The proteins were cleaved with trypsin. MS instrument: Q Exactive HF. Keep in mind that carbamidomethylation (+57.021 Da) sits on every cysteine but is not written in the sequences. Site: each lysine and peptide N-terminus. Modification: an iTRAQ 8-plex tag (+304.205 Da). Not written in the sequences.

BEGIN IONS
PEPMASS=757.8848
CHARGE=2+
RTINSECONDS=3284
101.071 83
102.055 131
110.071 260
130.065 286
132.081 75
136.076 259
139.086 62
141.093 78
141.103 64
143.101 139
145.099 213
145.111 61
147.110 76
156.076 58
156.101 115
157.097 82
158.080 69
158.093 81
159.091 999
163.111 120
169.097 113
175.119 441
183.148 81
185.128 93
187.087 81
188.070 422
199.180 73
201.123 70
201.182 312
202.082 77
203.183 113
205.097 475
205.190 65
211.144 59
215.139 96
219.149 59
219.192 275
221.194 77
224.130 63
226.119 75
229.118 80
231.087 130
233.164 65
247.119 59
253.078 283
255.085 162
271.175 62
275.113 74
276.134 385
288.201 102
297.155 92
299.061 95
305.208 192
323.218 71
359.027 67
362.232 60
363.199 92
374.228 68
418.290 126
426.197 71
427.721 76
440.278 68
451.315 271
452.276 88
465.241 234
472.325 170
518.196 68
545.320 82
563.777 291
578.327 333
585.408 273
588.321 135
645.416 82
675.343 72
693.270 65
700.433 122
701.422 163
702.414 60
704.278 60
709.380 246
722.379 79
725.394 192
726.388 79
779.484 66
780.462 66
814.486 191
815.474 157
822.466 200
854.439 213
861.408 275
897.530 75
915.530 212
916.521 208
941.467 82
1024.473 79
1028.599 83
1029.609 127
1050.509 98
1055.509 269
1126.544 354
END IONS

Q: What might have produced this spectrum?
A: CIFESNAIAW, probability 99%

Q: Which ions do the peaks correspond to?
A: y1 (205.097), y2 (276.134), y9 (1050.509), b1 (465.241), b2 (578.327), b3 (725.394), b4 (854.439), b5 (941.467), b6 (1055.509), b7 (1126.544), y1-H2O (187.087), immonium E (102.055), immonium W (159.091)

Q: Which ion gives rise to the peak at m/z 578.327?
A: m/z 578.327: b2, the first 2 residues (CI), charge 1+.